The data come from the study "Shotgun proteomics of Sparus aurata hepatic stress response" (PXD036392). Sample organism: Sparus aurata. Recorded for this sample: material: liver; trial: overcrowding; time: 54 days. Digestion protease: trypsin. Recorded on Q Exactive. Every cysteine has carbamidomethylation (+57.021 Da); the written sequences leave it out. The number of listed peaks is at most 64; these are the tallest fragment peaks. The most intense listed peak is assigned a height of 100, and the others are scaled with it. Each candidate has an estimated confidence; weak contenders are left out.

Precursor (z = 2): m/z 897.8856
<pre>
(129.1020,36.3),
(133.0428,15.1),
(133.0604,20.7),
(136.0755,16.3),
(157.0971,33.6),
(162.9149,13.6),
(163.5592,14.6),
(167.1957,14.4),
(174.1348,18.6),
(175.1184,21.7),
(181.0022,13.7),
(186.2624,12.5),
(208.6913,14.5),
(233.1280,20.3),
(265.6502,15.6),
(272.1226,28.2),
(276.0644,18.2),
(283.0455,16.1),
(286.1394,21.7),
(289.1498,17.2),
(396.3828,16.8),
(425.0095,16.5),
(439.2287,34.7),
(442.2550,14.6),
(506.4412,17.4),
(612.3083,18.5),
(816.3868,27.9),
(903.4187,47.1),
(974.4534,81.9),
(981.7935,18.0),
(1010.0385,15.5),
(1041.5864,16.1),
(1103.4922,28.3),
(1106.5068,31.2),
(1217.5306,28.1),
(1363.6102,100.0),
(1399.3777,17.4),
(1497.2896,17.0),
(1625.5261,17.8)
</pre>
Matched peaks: y1+ +R = 175.1184; y3+ +TY = 439.2287; y6+ +YVD = 816.3868; y7+ +S = 903.4187; y8+ +A = 974.4534; y9+ +E = 1103.4922; y11+ +PY = 1363.6102; b2+ +GV = 157.0971; b3+ +D = 272.1226; a2+ = 129.1020; int. DC = 276.0644; immonium C(cam) = 133.0428; immonium Y = 136.0755
Peptide: GVDCPYEASYVDTYR (0.99)
Mods: only the fixed ones | Formula: C78H111N19O28S | Monoisotopic mass: 1793.7567 Da | Intensity explained: 52% | Cleavages seen: 9 of 14 | Precursor neutral mass: 1793.757 Da